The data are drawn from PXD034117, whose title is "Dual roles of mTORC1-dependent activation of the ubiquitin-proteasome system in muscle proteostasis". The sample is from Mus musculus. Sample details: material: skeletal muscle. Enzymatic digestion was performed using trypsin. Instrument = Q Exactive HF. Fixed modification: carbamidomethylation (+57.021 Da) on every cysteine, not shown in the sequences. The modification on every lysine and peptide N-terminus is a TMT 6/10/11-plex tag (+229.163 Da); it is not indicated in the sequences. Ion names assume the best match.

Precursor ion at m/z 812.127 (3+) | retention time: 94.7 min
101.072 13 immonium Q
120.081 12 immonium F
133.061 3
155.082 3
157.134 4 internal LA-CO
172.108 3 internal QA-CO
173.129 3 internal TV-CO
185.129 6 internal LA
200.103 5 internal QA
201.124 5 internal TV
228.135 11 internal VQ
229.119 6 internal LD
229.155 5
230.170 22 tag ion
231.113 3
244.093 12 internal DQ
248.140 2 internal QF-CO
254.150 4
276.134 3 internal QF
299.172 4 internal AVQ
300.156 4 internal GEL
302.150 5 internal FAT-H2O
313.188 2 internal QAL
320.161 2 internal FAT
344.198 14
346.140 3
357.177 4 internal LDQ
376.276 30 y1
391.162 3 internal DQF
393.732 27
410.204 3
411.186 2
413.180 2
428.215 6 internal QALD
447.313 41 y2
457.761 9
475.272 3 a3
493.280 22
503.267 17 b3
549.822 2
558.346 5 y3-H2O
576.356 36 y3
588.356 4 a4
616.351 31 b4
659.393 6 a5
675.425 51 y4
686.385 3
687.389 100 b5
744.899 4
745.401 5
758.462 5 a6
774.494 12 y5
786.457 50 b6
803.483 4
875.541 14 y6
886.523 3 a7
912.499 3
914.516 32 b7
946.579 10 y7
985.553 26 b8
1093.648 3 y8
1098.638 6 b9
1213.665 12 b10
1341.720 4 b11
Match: SGELAVQALDQFATVVEAK
Certainty: 0.99
Alternative assignments: n/a
Mods: only the fixed ones; Elemental formula: C103[13C]8H182N24[15N]2O34; Matched intensity: 84%; Bond coverage: 16 of 18; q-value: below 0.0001; Neutral mass: 2433.359 Da